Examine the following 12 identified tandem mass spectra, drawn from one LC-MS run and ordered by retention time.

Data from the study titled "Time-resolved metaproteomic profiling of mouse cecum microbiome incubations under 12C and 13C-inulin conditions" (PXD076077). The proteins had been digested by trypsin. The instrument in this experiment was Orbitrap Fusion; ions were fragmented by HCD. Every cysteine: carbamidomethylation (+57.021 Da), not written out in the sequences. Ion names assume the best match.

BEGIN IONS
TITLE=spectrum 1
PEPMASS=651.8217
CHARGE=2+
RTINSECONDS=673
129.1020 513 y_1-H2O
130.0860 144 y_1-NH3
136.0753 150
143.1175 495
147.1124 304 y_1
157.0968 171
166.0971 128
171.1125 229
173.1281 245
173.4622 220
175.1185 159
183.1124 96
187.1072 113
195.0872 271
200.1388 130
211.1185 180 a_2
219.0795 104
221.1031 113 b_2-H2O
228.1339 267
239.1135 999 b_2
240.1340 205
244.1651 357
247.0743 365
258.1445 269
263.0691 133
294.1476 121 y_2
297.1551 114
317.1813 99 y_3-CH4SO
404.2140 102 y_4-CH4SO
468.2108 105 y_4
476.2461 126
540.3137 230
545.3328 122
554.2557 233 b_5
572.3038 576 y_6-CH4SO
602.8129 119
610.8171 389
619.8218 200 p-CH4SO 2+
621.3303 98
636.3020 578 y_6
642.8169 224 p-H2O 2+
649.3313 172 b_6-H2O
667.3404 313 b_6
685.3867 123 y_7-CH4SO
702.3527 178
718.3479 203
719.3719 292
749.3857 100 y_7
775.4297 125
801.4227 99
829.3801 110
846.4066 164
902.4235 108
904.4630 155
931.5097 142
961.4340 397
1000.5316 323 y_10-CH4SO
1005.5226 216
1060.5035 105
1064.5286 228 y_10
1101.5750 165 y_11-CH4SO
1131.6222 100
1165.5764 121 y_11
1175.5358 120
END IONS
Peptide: HTSVEIPASSM(+15.99)K
Conf.: very high
Monoisotopic mass: 1301.6286 Da
Bond coverage: 7 of 11

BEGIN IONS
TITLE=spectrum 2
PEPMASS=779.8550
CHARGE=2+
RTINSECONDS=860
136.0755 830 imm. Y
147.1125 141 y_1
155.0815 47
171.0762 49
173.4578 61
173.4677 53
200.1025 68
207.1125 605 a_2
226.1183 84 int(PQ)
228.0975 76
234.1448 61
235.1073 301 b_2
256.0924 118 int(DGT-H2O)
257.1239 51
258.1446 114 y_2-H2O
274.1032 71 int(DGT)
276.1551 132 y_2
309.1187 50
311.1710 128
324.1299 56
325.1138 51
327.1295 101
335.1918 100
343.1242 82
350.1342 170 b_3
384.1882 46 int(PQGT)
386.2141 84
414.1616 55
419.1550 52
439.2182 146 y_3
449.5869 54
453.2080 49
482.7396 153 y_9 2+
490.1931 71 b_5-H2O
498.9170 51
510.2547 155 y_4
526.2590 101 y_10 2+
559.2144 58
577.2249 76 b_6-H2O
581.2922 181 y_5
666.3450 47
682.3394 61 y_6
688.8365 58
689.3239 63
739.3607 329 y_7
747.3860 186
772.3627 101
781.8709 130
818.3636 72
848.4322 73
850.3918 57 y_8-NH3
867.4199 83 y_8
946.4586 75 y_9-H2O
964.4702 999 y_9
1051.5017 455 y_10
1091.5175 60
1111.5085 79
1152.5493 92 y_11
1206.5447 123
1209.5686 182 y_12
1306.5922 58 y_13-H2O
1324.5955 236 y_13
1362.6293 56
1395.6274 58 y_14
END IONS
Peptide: YADGTSPQGTAAYEK
Conf.: very high
Monoisotopic mass: 1557.6947 Da
Bond coverage: 14 of 14

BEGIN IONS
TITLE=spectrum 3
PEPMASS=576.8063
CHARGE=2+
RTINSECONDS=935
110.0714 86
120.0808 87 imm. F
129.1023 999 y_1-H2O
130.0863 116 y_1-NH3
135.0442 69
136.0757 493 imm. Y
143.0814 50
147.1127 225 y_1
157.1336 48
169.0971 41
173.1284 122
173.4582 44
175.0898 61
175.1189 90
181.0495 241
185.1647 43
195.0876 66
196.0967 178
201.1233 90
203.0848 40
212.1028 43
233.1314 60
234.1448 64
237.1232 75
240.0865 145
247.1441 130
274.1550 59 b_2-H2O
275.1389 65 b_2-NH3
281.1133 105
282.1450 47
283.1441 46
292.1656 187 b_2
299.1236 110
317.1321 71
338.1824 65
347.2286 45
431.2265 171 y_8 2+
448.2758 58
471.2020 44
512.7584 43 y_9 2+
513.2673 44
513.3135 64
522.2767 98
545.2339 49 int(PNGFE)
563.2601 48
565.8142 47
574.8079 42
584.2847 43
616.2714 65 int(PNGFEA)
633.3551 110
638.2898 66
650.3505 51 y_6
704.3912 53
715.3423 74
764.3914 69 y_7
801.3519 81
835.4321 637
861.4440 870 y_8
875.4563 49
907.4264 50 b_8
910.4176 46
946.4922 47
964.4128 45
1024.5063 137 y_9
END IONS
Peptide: KYPNGFEAVK
Conf.: very high
Monoisotopic mass: 1151.5975 Da
Bond coverage: 6 of 9

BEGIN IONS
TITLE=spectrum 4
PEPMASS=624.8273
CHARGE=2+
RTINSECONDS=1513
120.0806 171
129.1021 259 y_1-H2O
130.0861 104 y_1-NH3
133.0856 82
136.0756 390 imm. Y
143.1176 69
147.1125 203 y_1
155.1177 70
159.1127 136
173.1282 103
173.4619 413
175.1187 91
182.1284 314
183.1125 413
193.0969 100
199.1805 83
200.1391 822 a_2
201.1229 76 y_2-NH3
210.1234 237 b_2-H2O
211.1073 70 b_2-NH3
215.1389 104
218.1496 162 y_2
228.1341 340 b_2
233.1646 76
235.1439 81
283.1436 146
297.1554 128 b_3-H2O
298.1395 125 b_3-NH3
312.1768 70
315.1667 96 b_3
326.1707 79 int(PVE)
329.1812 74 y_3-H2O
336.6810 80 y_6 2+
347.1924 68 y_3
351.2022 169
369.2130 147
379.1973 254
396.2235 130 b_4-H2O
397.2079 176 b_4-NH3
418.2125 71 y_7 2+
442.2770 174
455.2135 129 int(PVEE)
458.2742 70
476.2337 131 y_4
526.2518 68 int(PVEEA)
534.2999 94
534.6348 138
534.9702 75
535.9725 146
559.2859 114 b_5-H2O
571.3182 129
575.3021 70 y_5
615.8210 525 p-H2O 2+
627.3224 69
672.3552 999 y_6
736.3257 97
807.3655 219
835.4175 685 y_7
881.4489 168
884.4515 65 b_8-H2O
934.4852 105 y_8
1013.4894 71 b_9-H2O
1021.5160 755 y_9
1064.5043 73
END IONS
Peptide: QVSVYPVEEAK
Conf.: very high
Monoisotopic mass: 1247.6398 Da
Bond coverage: 9 of 10

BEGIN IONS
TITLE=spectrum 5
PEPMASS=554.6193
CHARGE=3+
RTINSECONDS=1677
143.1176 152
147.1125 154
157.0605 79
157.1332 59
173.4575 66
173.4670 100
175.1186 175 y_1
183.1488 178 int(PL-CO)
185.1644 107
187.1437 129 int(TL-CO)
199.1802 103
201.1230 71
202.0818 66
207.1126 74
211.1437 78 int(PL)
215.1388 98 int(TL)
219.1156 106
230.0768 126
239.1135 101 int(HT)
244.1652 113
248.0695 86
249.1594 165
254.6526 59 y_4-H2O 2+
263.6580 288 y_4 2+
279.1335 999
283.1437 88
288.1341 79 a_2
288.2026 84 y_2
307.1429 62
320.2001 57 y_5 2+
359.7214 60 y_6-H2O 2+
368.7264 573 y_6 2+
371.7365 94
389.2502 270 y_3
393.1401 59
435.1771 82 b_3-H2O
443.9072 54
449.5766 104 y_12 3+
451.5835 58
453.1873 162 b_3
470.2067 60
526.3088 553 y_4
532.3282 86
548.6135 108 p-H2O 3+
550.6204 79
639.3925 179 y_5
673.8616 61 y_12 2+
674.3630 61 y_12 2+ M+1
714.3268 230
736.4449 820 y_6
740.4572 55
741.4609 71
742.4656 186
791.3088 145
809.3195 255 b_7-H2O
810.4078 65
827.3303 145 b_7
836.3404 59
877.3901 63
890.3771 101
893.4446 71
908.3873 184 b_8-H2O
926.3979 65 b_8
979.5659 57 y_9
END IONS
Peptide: EWHTEGSVPLHTLR
Conf.: very high
Monoisotopic mass: 1660.8322 Da
Bond coverage: 10 of 13

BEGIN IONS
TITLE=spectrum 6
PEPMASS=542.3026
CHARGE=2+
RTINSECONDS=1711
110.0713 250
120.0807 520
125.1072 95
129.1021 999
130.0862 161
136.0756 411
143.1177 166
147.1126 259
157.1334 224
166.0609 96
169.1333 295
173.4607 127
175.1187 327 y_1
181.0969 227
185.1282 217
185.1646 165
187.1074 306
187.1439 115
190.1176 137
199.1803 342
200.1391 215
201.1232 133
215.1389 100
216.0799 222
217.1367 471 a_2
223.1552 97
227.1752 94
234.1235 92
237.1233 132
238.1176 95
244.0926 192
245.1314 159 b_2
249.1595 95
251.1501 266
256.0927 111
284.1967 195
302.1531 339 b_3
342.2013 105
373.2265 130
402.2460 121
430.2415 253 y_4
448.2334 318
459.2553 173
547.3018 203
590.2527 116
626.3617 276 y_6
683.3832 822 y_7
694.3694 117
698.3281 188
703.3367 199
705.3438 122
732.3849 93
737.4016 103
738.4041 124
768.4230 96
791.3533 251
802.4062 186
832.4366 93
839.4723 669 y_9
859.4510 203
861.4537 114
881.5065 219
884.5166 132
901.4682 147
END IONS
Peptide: IMGVGPVPASR
Conf.: very high
Monoisotopic mass: 1082.5906 Da
Bond coverage: 6 of 10

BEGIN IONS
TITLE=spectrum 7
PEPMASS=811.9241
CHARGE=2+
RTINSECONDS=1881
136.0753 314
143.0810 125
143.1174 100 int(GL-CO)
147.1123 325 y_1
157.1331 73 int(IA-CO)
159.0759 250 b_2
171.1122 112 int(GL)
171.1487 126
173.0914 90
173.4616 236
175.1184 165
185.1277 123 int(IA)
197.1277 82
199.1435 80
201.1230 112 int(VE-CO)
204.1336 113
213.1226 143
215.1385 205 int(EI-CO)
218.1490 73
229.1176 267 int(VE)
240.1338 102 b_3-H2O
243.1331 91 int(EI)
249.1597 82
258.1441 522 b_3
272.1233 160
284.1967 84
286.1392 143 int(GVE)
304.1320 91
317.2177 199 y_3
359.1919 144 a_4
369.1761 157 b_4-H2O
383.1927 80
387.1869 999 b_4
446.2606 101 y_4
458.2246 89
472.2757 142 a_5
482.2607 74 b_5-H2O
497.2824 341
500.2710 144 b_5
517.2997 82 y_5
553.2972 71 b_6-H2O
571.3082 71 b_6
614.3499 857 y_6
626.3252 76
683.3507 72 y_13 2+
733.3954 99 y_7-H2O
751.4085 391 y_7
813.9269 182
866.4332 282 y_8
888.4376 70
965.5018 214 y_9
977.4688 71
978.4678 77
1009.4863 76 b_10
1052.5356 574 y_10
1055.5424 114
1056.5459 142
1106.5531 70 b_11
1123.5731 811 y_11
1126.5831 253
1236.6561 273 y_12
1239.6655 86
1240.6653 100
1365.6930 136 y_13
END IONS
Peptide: TGVEIASVDHPAEGLK
Conf.: very high
Monoisotopic mass: 1621.8312 Da
Bond coverage: 13 of 15

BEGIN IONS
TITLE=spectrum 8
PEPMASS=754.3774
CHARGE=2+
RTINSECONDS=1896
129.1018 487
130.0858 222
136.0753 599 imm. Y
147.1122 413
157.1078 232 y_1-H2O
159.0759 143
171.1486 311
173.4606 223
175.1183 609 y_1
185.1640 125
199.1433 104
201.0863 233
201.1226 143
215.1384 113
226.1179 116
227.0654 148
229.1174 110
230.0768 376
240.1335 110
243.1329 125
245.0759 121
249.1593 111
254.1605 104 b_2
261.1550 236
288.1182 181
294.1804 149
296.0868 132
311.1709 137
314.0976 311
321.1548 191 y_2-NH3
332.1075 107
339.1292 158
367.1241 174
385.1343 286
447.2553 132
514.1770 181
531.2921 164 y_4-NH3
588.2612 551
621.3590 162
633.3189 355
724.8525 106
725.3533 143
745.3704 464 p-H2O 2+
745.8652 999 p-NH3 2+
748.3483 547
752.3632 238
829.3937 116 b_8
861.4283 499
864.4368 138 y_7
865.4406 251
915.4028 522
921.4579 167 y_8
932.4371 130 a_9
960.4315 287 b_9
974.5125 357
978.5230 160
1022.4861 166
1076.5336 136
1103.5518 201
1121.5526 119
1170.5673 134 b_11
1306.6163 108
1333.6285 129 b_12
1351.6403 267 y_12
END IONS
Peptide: RPGFEGGQMPLYR
Conf.: very high
Monoisotopic mass: 1506.7402 Da
Bond coverage: 8 of 12

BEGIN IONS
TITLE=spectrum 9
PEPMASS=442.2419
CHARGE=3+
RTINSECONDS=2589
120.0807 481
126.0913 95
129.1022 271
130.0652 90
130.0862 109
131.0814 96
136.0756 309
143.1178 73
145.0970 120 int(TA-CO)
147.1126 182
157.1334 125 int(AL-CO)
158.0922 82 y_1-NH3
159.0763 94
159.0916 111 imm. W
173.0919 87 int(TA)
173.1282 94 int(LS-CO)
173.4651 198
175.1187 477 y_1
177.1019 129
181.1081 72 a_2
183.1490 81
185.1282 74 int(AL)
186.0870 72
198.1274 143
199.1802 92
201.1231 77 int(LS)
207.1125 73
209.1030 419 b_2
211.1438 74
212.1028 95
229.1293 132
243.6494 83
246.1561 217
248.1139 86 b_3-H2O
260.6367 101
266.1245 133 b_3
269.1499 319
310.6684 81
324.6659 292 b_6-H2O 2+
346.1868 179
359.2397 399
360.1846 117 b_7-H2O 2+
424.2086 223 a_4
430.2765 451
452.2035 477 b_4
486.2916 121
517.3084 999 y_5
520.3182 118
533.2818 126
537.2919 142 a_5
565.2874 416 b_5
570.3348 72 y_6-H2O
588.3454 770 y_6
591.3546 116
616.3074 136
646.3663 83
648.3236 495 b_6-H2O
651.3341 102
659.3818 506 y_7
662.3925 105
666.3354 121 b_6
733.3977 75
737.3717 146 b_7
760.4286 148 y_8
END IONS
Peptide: HAGWLTAAAALSR
Conf.: very high
Monoisotopic mass: 1323.7048 Da
Bond coverage: 8 of 12

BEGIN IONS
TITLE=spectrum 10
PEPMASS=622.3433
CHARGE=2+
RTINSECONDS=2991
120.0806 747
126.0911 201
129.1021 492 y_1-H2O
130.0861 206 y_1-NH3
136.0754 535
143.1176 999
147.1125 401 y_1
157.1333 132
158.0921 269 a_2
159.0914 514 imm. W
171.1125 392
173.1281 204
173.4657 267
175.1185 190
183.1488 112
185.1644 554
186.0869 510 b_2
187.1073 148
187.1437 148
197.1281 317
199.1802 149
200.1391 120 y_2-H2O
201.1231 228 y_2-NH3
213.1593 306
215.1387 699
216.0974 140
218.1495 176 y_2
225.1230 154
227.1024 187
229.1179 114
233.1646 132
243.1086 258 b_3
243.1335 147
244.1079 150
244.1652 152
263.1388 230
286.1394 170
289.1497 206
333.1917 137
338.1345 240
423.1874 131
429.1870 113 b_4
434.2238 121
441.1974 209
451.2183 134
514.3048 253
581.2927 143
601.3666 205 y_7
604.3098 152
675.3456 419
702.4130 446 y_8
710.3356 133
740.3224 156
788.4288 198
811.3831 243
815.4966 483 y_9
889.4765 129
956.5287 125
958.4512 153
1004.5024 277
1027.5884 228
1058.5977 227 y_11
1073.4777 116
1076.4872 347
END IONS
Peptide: NAGWLTGAAALAK
Conf.: very high
Monoisotopic mass: 1242.6721 Da
Bond coverage: 7 of 12

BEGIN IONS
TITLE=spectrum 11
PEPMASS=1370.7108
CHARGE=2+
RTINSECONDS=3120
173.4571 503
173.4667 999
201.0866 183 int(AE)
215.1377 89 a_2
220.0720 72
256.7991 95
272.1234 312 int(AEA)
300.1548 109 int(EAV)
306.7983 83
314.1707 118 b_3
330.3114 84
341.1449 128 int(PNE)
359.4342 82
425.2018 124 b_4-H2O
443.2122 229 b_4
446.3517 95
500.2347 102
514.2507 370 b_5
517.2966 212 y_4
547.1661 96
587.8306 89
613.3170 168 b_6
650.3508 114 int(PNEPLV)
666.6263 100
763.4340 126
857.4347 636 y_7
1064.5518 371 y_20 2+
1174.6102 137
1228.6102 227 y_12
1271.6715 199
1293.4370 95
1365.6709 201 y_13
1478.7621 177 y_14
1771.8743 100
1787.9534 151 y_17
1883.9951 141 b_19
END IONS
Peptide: EIAEAVPNEPLVLHGGSGIPQDQIEK
Conf.: high
Monoisotopic mass: 2739.4079 Da
Bond coverage: 10 of 25

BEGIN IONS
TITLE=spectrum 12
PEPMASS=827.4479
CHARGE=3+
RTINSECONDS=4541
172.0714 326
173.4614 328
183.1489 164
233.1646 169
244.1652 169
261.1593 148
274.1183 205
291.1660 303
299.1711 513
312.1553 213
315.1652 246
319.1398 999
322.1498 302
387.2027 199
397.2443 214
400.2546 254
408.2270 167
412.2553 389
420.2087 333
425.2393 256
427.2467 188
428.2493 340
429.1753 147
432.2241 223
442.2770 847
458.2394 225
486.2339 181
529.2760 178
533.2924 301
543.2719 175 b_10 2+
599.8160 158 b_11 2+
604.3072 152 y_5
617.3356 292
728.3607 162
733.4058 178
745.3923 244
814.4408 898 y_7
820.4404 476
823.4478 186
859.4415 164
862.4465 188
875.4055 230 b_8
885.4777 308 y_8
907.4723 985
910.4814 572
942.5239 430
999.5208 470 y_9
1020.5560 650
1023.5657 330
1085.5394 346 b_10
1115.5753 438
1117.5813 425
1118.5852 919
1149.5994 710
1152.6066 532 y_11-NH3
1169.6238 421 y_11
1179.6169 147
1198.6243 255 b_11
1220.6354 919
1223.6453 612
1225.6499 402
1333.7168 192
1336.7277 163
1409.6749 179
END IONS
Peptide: LGHFEAYGPILLGLNAPINDLSR
Conf.: high
Monoisotopic mass: 2479.3223 Da
Bond coverage: 8 of 22